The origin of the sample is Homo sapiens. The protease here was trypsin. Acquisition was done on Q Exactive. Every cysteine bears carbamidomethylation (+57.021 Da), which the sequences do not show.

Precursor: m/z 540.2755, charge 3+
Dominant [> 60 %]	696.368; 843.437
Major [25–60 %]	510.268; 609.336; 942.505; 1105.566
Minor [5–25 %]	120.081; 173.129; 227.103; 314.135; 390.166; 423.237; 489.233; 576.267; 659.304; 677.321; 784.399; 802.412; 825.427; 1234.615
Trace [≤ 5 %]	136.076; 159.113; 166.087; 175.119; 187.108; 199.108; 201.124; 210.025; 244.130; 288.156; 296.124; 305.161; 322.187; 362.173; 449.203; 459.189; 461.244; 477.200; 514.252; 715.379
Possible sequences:
* SLSPEYVFSVSTFR	0.99
Modifications: none
Molecular formula: C75H111N17O23
Calculated monoisotopic mass: 1617.8039 Da
Precursor mass error: +0.5 ppm
Share of listed intensity explained: 90%
Cleavages seen: 12 of 13
Protein match: Collagen alpha-3(VI) chain (COL6A3, P12111)
Protein positions: 1382-1395
Termini: one end was not made by the enzyme
Order not fixed by the main ion series: S1-L2
Fragment assignments: y1 (175.119), y2 (322.187), y3 (423.237), y4 (510.268), y5 (609.336), y6 (696.368), y7 (843.437), y8 (942.505), y9 (1105.566), y10 (1234.615), b2 (201.124), b3 (288.156), b5 (514.252), b6 (677.321), y2-NH3 (305.161), y7-H2O (825.427), b6-H2O (659.304), a2 (173.129), internal SV-CO (159.113), internal SV (187.108), internal PE-CO (199.108), internal PE (227.103), internal SPE-H2O (296.124), internal SPE (314.135), internal PEY (390.166), internal SPEY (477.200), internal PEYV (489.233), F immonium (120.081), Y immonium (136.076)